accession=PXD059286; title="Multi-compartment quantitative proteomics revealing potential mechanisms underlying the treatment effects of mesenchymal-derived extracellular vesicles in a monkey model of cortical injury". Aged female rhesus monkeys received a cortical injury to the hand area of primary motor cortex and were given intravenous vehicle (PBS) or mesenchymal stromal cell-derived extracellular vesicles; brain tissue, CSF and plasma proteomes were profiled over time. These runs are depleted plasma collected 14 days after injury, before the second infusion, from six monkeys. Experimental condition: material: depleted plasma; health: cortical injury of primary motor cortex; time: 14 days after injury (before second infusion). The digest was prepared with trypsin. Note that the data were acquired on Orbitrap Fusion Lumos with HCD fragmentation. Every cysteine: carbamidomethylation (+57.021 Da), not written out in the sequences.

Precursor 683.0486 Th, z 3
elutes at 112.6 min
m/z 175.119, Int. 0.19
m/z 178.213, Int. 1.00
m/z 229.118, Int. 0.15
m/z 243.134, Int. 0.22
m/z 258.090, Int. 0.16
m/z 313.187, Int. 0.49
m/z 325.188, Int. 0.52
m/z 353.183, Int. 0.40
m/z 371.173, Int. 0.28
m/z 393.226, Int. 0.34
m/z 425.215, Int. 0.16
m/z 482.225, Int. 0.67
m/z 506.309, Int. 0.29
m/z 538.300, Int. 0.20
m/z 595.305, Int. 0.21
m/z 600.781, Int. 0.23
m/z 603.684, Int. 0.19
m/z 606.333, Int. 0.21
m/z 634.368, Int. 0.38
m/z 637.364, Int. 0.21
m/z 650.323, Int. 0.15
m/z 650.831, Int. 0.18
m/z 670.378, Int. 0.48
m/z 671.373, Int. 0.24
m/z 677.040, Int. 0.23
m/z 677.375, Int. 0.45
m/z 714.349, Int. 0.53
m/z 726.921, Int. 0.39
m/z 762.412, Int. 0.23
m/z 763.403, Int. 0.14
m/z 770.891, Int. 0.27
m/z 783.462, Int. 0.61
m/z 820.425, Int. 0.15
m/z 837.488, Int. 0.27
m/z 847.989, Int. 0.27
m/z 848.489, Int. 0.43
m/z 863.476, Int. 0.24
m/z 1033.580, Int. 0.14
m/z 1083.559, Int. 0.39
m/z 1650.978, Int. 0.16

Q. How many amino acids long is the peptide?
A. Length: 18 residues.

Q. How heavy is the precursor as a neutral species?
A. 2046.124 Da, obtained as 3 × (m/z − 1.00728).

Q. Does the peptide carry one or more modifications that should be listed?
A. Yes. Reportable: cyclisation to pyroglutamate on the N-terminus.

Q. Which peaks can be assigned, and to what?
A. 482.225 b5; 783.462 y13^2; 325.188 a4; 313.187 internal QLA; 670.378 y11^2; 677.375 prec-17^3; 848.489 y14^2 M+1; 353.183 b4; 726.921 y12^2; 1083.559 y9; 634.368 y5; 393.226 y3; 506.309 y4; 847.989 y14^2; 863.476 y7; 677.040 prec-18^3; 243.134 internal LE; 606.333 y10^2; 595.305 b6; 175.119 y1

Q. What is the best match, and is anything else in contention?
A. [Gln->pyro-Glu]-QGALELIKKGYTQQLAFR (99%)

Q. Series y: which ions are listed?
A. y1, y3, y4, y5, y7, y9, y10, y11, y12, y13 and y14.

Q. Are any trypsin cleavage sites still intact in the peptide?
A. Count: 2. Location: after K8 and K9.

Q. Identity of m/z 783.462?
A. The peak at m/z 783.462 is the ion y13^2, which here means the last 13 residues (LIKKGYTQQLAFR), charge 2+.

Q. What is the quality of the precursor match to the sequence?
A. The m/z should be 683.0493 in theory, so the error is -1.1 ppm.